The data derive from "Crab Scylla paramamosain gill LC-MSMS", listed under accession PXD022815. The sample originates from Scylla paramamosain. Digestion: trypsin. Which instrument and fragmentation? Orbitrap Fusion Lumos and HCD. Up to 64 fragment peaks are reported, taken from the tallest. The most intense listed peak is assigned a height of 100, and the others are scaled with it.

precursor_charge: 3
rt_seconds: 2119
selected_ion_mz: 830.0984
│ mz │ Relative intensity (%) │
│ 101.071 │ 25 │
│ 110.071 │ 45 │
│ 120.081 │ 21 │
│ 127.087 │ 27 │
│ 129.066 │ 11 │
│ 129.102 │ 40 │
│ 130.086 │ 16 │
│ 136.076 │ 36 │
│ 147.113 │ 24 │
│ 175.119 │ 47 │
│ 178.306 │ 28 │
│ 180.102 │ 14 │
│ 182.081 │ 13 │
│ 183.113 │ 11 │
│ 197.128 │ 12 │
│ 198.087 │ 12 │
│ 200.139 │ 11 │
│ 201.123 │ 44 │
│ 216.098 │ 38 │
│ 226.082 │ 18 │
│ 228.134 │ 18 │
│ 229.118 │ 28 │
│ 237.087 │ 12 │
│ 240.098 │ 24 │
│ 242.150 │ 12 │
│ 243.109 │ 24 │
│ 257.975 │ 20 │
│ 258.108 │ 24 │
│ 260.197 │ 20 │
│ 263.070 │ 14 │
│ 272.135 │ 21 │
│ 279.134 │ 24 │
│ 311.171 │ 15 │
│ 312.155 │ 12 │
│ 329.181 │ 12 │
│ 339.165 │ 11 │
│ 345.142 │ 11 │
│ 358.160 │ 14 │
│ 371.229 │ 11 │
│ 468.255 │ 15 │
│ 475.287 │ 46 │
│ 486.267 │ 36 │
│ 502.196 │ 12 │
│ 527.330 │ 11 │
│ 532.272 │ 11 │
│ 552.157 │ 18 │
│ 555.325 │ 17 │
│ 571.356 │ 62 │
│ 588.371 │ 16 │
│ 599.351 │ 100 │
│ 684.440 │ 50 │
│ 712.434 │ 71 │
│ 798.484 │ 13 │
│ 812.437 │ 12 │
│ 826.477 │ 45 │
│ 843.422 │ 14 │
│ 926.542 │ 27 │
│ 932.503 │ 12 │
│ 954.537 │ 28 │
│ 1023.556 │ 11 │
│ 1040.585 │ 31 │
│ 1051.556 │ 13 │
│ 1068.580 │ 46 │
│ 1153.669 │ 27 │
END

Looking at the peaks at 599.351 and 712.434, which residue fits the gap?
The gap amounts to 113.083; the matching residue is leucine or isoleucine (L/I) at residue mass 113.084.

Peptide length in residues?
Residues: 21.

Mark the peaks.
147.113: y1
260.197: y2
475.287: y4
588.371: y5
932.503: y8
272.135: b2
486.267: b4
599.351: b5
712.434: b6
826.477: b7
954.537: b8
1068.580: b9
129.102: y1-H2O
130.086: y1-NH3
371.229: y3-NH3
468.255: b4-H2O
1051.556: b9-NH3
571.356: a5
684.440: a6
798.484: a7
926.542: a8
1040.585: a9
311.171: int QIS-H2O
329.181: int QIS
345.142: int SEQ
101.071: Imm-Q

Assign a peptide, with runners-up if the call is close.
RDITIINQNIM(ox)NNSEQISQIK
Posterior probability: 0.99

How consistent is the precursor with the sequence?
The theoretical value, m/z 830.0990, yields a relative error of -0.7 ppm.

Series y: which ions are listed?
y1, y2, y4, y5 and y8.

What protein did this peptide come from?
Uncharacterized protein (D2DT20), residues 112 to 132.